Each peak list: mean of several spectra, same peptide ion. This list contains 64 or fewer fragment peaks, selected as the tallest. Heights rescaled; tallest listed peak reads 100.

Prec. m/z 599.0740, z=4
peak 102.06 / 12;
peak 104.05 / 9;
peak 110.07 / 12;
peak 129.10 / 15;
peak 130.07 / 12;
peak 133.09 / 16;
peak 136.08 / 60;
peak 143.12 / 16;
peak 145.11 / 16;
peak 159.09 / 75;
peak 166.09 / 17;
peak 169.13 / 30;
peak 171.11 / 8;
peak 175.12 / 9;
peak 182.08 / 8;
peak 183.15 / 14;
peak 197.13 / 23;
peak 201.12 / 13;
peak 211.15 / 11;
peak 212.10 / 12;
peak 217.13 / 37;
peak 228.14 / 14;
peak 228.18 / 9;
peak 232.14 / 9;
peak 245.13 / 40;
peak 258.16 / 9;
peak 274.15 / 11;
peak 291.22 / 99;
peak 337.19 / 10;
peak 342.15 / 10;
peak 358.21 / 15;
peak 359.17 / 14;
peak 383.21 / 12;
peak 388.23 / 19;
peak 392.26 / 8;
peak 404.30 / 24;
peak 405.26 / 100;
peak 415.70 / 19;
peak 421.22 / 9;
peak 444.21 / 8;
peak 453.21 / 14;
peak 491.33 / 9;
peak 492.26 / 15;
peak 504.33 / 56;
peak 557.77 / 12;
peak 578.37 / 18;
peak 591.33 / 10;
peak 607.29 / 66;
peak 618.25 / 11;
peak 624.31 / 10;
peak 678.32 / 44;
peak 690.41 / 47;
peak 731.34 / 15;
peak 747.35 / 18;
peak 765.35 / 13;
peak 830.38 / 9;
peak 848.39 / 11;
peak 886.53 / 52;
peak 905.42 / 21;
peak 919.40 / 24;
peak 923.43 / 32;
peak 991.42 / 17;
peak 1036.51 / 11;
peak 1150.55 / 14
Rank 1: (+144.10)-EFADASTGINPFLPVWVNK(+144.10)
Match probability: 0.99
Backbone bonds with an ion: 14 of 18
Residues whose order the peaks leave open: T7-G8, P11-L13, P14-V15
Matched peaks: 405.26 = y2 | 291.22 = y1 | 159.09 = immonium W | 607.29 = b4 | 504.33 = y3 | 886.53 = y6 | 690.41 = y4 | 678.32 = b5 | 245.13 = PF internal | 217.13 = PF-CO internal | 923.43 = b8 | 169.13 = PV-CO internal | 197.13 = PV internal | 905.42 = b8-H2O | 388.23 = y2-NH3 | 747.35 = b6-H2O | 143.12 = GI-CO internal | 145.11 = whole tag | 358.21 = PFL internal | 492.26 = b3 | 1150.55 = b10 | 359.17 = NPF internal | 228.14 = IN internal | 183.15 = LP-CO internal | 765.35 = b6 | 212.10 = NP internal | 383.21 = PVW internal | 102.06 = immonium E | 848.39 = b7-H2O | 1036.51 = b9 | 274.15 = b1 | 211.15 = LP internal | 337.19 = y4-NH3²⁺ | 421.22 = b2 | 171.11 = GI internal

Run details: Sample origin: Plasmodium falciparum. MS/MS fragmentation: HCD.